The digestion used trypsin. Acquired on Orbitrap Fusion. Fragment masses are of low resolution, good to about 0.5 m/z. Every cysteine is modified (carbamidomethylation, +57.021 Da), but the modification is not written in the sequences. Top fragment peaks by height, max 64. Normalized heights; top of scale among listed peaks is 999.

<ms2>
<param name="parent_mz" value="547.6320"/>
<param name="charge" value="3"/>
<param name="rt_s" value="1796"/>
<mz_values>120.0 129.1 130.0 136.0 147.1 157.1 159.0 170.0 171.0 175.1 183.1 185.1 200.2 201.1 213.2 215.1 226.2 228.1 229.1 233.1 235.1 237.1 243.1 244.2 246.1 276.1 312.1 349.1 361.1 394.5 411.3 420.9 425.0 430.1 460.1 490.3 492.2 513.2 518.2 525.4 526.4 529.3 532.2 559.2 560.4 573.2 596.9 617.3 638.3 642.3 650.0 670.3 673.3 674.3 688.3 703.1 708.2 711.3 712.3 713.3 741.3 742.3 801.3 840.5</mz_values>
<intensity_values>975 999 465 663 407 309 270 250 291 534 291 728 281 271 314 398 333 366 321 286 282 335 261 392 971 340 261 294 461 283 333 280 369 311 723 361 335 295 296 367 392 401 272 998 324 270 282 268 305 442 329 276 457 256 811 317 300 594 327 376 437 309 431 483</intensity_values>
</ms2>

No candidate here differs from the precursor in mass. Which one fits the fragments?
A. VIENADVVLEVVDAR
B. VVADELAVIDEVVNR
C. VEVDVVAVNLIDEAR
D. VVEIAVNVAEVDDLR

Choice A (VIENADVVLEVVDAR).

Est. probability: 99%
Peak labels: 175.1: y1, 246.1: y2, 361.1: y3, 460.1: y4, 559.2: y5, 688.3: y6, 801.3: y7, 213.2: b2, 642.3: b6, 741.3: b7, 840.5: b8, 420.9: b8^2, 157.1: y1-H2O, 670.3: y6-H2O, 185.1: a2, 560.4: y5+i